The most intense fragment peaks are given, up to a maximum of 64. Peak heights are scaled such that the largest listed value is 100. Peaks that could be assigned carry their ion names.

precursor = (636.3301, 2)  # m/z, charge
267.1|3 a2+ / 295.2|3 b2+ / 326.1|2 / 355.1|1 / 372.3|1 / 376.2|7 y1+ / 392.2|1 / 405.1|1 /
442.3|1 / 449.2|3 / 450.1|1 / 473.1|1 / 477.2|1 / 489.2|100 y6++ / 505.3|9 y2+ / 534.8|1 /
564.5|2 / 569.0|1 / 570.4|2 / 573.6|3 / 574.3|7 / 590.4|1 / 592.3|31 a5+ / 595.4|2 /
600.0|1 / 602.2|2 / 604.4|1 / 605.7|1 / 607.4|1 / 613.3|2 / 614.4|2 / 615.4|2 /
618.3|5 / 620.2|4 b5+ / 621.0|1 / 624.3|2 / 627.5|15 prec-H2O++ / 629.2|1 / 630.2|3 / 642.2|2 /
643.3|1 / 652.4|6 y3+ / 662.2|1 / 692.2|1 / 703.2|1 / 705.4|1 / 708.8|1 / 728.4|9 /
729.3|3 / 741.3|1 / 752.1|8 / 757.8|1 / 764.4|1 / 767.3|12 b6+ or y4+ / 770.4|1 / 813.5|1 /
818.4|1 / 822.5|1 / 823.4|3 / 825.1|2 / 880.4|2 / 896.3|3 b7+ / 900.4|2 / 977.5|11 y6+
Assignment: MYPIDFEK[TMT6plex]
Conf.: confident
Modified residues: a TMT 6/10/11-plex tag on K8
Error: -1.1 ppm
Explained intensity: 66%
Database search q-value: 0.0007
Organism: Homo sapiens
Neutral mass: 1270.646 Da
Stretches of unproven order: M1-Y2, P3-D5

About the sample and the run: Species of origin: Homo sapiens. Cleavage enzyme: trypsin. Run on Orbitrap Fusion, fragmented with CID. The fragment scans are low resolution (about ±0.5 m/z).